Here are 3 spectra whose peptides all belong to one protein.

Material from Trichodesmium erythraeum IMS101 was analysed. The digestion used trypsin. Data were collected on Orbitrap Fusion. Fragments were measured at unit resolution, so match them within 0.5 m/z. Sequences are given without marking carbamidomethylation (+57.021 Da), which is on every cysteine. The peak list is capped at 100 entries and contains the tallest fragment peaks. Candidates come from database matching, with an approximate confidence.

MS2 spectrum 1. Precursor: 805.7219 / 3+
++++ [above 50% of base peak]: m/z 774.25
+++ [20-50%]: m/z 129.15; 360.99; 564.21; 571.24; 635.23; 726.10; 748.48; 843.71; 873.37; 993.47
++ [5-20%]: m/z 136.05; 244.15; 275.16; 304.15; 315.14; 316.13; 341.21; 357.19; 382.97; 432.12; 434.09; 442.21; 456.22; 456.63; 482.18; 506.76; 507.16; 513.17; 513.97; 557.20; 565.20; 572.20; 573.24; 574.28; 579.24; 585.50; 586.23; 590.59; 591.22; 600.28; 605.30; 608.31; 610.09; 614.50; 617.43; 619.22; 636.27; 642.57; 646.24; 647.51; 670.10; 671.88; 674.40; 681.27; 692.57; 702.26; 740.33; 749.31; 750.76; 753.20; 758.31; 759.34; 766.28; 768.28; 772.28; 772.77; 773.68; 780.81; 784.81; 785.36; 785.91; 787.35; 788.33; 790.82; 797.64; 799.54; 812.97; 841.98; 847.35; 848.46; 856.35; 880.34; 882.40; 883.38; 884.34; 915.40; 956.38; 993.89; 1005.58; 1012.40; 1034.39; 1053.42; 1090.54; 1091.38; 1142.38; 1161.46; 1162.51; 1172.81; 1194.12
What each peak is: y3+ at 275.16; y5+ at 564.21; y6+ at 635.23; y7+ at 748.48; y8+ at 847.35; y11+ at 1090.54; y12+ at 1161.46; y14++ at 702.26; b6+ at 768.28; b7+ at 883.38; b7++ at 442.21; b8+ at 1012.40; b8++ at 506.76; b9++ at 571.24; b14++ at 784.81; immonium Y at 136.05; y6+ 13C at 636.27; y7+ 13C at 749.31; y8+ 13C at 848.46; y12+ 13C at 1162.51
Matches: {"KLEPYHDEELAGGEVIACEAGK": "99%"}

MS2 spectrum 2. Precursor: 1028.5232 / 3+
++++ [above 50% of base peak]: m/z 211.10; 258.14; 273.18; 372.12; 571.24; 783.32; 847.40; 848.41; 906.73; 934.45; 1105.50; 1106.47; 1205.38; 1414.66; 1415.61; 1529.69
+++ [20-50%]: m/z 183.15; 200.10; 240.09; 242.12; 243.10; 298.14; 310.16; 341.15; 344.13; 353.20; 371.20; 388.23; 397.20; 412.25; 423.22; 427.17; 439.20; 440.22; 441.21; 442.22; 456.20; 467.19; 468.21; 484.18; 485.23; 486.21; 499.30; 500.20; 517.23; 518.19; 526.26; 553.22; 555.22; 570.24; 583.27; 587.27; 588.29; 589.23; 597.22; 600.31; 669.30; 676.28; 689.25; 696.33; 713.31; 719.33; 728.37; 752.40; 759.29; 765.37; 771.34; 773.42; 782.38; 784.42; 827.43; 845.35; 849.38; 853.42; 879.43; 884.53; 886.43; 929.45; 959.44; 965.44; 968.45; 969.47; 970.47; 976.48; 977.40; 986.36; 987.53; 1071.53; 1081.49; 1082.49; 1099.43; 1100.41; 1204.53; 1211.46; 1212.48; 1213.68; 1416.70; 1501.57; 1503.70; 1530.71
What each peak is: y3+ at 388.23; y4+ at 517.23; y5+ at 588.29; y6+ at 719.33; y8+ at 847.40; y9+ at 976.48; y10+ at 1105.50; y11+ at 1204.53; y13+ at 1414.66; y14+ at 1501.57; b4+ at 372.12; b6+ at 600.31; b9+ at 929.45; b10+ at 986.36; b11+ at 1099.43; y4-H2O+ at 499.30; y9-NH3+ at 959.44; b5-H2O+ at 467.19; b7-H2O+ at 669.30; b10-H2O+ at 968.45; b11-H2O+ at 1081.49; a11+ at 1071.53; y7-NH3+ or a8+ at 773.42; y8+ 13C at 848.41; b10+ 13C at 987.53; b11+ 13C at 1100.41; y10+ 13C at 1106.47; y13+ 13C at 1415.61
Matches: {"SGQVLDSNQGILEQISPLVEEGAMAELQK": "99%"}

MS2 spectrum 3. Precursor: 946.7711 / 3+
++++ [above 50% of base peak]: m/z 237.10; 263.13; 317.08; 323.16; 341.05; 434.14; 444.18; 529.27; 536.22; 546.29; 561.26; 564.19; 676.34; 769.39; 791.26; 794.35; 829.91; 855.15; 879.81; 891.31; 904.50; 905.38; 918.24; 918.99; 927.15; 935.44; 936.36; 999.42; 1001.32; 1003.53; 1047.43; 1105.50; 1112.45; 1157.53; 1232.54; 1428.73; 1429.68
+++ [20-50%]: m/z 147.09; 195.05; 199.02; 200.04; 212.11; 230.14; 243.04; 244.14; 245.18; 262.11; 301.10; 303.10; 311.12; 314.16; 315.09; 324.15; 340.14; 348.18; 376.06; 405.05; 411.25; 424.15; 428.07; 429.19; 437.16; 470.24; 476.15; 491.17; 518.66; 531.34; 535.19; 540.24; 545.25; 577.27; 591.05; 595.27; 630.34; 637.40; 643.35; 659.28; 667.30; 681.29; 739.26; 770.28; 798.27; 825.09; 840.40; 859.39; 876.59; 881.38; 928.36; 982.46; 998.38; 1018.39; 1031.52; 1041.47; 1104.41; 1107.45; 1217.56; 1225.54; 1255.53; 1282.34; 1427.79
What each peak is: y1+ at 147.09; y3+ at 317.08; y5+ at 561.26; y6+ at 676.34; y7+ at 791.26; y8+ at 904.50; y9+ at 1003.53; y10+ at 1104.41; y13+ at 1427.79; b3+ at 405.05; b4+ at 476.15; b7+ at 855.15; a2+ at 262.11; y11+ or y22++ at 1217.56
Matches: {"CEDASYEAQQTQPLLTVLDDDEGLK": "99%"}

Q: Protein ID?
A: Chromosome segregation ATPase-like protein (Tery_1351, Q116B0).

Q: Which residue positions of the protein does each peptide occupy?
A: SGQVLDSNQGILEQISPLVEEGAMAELQK (288-316), CEDASYEAQQTQPLLTVLDDDEGLK (535-559), KLEPYHDEELAGGEVIACEAGK (582-603).

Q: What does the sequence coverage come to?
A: They cover 76 of 726 residues (10%).